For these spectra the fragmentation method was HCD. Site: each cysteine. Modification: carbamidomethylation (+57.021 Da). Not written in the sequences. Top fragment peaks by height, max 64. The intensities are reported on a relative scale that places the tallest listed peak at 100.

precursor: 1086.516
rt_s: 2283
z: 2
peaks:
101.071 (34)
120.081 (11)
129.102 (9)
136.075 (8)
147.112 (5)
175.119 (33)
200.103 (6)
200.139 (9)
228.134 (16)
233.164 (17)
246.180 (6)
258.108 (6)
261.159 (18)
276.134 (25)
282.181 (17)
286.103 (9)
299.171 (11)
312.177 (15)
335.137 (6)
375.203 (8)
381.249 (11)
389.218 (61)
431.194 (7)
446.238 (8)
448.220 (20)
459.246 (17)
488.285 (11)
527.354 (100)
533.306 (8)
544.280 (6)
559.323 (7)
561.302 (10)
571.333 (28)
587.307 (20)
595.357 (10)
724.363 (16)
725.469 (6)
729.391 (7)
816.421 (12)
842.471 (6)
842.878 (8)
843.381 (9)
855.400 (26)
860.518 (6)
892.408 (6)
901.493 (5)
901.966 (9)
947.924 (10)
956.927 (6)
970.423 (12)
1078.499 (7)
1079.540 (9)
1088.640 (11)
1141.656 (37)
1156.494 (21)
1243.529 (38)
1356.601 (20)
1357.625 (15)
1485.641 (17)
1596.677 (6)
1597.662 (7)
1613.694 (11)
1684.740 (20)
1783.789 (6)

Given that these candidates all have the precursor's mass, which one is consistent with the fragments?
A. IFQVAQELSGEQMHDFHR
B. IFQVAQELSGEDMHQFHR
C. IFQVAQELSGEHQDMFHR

The answer is B, IFQVAQELSGEDMHQFHR. Matched b and y fragment ions: 18 for A, 21 for B and 18 for C.

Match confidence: near certain, 99%
Identified fragments: 389.218: b3, 1243.529: y10, 101.071: immonium Q, 175.119: y1, 855.400: y6, 276.134: int. FQ, 1156.494: y9, 1356.601: y11, 587.307: y4, 1684.740: y14, 261.159: b2, 1485.641: y12, 459.246: y3, 233.164: a2, 228.134: int. QV, 724.363: y5, 312.177: y2, 970.423: y7, 816.421: b7, 488.285: b4, 1613.694: y13, 299.171: int. QVA, 120.081: immonium F, 947.924: y16-NH3++, 843.381: y14++ isotope, 200.139: int. QV-CO, 375.203: int. FQV, 842.878: y14++, 446.238: int. FQVA, 559.323: b5, 200.103: int. AQ, 258.108: int. QE, 892.408: y15++, 1783.789: y15, 1596.677: y13-NH3